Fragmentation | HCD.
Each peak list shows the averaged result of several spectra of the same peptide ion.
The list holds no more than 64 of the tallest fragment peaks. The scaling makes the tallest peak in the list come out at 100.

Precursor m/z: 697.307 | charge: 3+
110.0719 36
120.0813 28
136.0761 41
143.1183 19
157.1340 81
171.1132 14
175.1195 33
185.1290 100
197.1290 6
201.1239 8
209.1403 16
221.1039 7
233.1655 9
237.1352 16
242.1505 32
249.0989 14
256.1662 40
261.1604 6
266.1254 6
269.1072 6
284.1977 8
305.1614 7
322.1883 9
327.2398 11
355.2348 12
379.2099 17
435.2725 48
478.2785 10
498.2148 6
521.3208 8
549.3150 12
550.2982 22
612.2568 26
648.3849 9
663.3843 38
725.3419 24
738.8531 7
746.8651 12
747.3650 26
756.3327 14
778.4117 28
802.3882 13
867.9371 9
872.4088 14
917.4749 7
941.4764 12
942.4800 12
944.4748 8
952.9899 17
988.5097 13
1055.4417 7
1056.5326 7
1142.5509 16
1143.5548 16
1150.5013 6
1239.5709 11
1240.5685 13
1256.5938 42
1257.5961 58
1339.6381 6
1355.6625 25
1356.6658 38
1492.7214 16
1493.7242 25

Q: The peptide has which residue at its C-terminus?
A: It is arginine (R).

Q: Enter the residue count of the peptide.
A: The peptide is 16 residues long.

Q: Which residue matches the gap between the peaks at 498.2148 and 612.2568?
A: The two peaks differ by 114.0420; this matches asparagine (N), residue mass 114.0429.

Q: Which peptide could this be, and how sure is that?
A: EFHLDNPSDYFINYC[Carbamidomethyl]R
Probability: 0.99

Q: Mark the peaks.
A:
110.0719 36 imm. H
120.0813 28 imm. F
136.0761 41 imm. Y
143.1183 19 none
157.1340 81 none
171.1132 14 none
175.1195 33 y1
185.1290 100 none
197.1290 6 none
201.1239 8 none
209.1403 16 none
221.1039 7 none
233.1655 9 none
237.1352 16 none
242.1505 32 none
249.0989 14 none
256.1662 40 none
261.1604 6 none
266.1254 6 none
269.1072 6 none
284.1977 8 none
305.1614 7 none
322.1883 9 none
327.2398 11 none
355.2348 12 none
379.2099 17 none
435.2725 48 none
478.2785 10 none
498.2148 6 y3
521.3208 8 none
549.3150 12 none
550.2982 22 none
612.2568 26 y4
648.3849 9 none
663.3843 38 none
725.3419 24 y5
738.8531 7 none
746.8651 12 none
747.3650 26 none
756.3327 14 b6
778.4117 28 none
802.3882 13 none
867.9371 9 none
872.4088 14 y6
917.4749 7 none
941.4764 12 none
942.4800 12 none
944.4748 8 none
952.9899 17 none
988.5097 13 none
1055.4417 7 b9
1056.5326 7 none
1142.5509 16 none
1143.5548 16 none
1150.5013 6 y8
1239.5709 11 none
1240.5685 13 none
1256.5938 42 none
1257.5961 58 none
1339.6381 6 none
1355.6625 25 none
1356.6658 38 none
1492.7214 16 none
1493.7242 25 none

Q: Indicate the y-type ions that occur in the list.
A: y1, y3, y4, y5, y6 and y8.

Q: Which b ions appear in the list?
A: b6 and b9.

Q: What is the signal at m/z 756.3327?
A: It is b6 at m/z 756.3327: the first 6 residues (EFHLDN), charge 1+.

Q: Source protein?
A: Respiratory nitrate reductase 2 alpha chain (narZ, P19319), residues 317 to 332.